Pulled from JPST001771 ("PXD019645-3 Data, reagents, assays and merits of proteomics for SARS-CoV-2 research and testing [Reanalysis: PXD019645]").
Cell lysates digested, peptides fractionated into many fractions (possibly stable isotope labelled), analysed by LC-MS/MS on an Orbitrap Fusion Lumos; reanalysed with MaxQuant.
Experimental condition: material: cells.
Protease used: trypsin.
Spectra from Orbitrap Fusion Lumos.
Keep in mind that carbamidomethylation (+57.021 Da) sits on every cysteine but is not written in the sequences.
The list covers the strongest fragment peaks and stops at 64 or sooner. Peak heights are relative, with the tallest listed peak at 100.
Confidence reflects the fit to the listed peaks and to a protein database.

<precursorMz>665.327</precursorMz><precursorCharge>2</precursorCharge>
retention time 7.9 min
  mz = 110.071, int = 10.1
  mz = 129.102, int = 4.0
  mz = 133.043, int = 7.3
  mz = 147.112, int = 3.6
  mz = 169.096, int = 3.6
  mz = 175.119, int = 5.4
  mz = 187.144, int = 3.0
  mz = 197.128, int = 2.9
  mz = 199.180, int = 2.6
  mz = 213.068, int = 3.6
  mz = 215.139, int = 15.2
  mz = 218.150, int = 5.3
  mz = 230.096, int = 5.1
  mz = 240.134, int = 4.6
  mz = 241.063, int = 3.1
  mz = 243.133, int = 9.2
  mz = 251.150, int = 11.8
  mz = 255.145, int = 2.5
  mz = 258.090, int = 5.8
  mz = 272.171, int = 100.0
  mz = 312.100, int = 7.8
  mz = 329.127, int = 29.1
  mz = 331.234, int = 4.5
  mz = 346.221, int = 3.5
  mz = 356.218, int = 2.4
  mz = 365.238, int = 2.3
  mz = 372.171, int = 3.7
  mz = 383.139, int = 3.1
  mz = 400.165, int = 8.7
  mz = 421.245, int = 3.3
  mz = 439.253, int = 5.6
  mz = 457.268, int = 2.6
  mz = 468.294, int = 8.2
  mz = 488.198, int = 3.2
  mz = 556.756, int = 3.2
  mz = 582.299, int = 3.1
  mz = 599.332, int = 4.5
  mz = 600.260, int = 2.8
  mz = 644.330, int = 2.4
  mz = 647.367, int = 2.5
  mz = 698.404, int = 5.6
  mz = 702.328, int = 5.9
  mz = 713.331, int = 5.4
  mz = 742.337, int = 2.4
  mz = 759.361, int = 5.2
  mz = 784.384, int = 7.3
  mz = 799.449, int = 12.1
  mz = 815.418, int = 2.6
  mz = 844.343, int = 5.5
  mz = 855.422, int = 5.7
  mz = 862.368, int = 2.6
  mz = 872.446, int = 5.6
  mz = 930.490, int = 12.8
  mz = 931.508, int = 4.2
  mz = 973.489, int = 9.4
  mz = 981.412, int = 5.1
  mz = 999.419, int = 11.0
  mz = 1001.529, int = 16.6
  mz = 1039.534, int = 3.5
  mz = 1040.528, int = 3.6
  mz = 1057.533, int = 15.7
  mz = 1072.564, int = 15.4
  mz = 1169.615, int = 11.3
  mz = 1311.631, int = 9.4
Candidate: CPAAMTVMHLAK, secure, 99%
Modifications: only the fixed ones
Intensity explained: 41%
Backbone bonds with an ion: 11 of 11
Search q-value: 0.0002
Order taken from the database: none
Annotated peaks: Imm-H = 110.07; y1-18 = 129.10; a1 = 133.04; y1 = 147.11; y2 = 218.15; a2 = 230.10; int(PAA) = 240.13; b2 = 258.09; b3 = 329.13; y3 = 331.23; a4 = 372.17; b4 = 400.17; y4 = 468.29; b10^2 = 556.76; y5 = 599.33; y6 = 698.40; y7 = 799.45; b8-18 = 844.34; b8 = 862.37; y8 = 930.49; b9-18 = 981.41; b9 = 999.42; y9 = 1001.53; y10 = 1072.56; y11 = 1169.62